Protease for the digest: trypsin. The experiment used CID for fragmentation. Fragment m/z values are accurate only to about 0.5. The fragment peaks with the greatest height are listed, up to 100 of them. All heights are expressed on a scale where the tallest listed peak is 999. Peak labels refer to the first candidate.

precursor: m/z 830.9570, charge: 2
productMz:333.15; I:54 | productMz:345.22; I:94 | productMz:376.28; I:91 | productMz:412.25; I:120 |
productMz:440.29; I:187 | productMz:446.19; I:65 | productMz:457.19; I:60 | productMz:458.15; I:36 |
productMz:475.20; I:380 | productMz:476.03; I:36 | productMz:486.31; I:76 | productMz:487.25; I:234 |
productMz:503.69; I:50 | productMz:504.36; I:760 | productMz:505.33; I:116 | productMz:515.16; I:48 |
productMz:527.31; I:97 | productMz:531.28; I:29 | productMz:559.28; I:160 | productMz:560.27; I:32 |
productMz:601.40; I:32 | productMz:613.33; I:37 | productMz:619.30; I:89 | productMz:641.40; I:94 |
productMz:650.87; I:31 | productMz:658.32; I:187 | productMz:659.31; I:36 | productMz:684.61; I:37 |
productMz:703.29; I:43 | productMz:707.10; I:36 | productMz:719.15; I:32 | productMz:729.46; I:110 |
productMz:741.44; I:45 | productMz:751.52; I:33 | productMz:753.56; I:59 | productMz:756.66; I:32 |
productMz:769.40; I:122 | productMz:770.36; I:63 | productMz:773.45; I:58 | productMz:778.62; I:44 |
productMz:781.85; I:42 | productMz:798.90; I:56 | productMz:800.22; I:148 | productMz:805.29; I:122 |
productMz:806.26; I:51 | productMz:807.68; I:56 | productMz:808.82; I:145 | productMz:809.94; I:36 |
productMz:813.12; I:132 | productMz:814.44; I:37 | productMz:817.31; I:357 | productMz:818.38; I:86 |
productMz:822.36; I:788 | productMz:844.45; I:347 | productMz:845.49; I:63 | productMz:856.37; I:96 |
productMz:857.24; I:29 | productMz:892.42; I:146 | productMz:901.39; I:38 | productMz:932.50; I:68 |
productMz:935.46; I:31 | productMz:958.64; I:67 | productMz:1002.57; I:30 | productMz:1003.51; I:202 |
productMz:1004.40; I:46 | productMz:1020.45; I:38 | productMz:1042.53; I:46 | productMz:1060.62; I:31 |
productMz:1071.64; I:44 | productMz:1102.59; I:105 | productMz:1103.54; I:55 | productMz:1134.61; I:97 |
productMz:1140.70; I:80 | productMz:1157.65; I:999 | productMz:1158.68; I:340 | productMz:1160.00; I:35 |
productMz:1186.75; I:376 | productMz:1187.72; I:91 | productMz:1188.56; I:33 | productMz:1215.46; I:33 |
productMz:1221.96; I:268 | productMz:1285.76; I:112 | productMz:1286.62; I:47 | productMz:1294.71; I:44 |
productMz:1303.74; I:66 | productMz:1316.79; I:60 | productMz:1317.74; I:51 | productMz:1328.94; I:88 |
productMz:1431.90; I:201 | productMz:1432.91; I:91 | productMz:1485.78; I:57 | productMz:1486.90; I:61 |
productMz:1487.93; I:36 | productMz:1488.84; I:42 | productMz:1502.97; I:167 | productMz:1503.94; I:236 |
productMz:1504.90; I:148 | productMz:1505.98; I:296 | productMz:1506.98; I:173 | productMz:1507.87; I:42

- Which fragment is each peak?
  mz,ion
376.28,y1 +K(tmt)
504.36,y2 +Q
619.30,y3 +D
805.29,y4 +W
892.42,y5 +S
1020.45,y6 +Q
1134.61,y7 +N
440.29,b2 +(tmt)-PI
527.31,b3 +S
641.40,b4 +N
769.40,b5 +Q
856.37,b6 +S
1042.53,b7 +W
1157.65,b8 +D
1285.76,b9 +Q
486.31,y2-H2O
487.25,y2-NH3
601.40,y3-H2O
1002.57,y6-H2O
1003.51,y6-NH3
1316.79,y9-H2O
751.52,b5-H2O
1140.70,b8-NH3
412.25,a2
613.33,a4
741.44,a5
822.36,prec-H2O²⁺
505.33,y2 iso1
770.36,b5 iso1
806.26,y4 iso1
857.24,b6 iso1
1004.40,y6-NH3 iso1
1158.68,b8 iso1
1286.62,b9 iso1

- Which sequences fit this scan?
  (tmt)-PISNQSWDQK(tmt)
Conf.: secure

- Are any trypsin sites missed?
  Count: 0.

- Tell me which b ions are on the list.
  b2, b3, b4, b5, b6, b7, b8 and b9.

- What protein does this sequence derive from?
  Serine/threonine-protein kinase N2 (PKN2, Q16513), residues 411 to 420.

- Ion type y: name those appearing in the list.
  y1, y2, y3, y4, y5, y6 and y7.